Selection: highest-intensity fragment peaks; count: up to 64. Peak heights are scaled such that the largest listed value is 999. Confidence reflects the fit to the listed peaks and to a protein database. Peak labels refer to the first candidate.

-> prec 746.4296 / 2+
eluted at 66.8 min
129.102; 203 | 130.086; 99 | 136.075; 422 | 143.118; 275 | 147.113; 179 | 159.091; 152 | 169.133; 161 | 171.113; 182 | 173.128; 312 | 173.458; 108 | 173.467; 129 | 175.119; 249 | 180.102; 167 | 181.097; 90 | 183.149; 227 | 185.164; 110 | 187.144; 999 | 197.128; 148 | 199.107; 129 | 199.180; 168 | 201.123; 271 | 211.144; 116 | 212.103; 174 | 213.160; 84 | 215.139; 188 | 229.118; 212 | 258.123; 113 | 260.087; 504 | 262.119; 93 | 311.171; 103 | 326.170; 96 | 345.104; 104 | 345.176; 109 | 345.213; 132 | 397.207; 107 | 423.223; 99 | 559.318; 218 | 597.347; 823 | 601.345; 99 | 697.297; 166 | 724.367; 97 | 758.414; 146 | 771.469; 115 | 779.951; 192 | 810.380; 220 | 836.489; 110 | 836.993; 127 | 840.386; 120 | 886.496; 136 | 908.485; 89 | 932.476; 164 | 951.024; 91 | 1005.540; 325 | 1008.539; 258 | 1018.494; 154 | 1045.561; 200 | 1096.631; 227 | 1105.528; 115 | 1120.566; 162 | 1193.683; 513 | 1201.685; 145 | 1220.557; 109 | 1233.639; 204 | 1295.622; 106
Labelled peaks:
- 175.12: y1
- 559.32: y5
- 771.47: y7
- 886.50: y8
- 1096.63: y10
- 1193.68: y11
- 597.35: y11++
- 171.11: b2
- 143.12: a2
- 326.17: internal PID
- 423.22: internal PPID
Peptide call: GIQPPIDVLPSLSR
Chance of being right: 99%
PTMs: none | Calculated monoisotopic mass: 1490.8457 Da | Share of listed intensity explained: 24% | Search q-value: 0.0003 | Neutral mass: 1490.845 Da

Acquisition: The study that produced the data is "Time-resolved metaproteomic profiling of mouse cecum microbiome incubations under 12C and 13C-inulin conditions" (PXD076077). The proteins underwent trypsin digestion. Data were collected with HCD fragmentation on Orbitrap Fusion.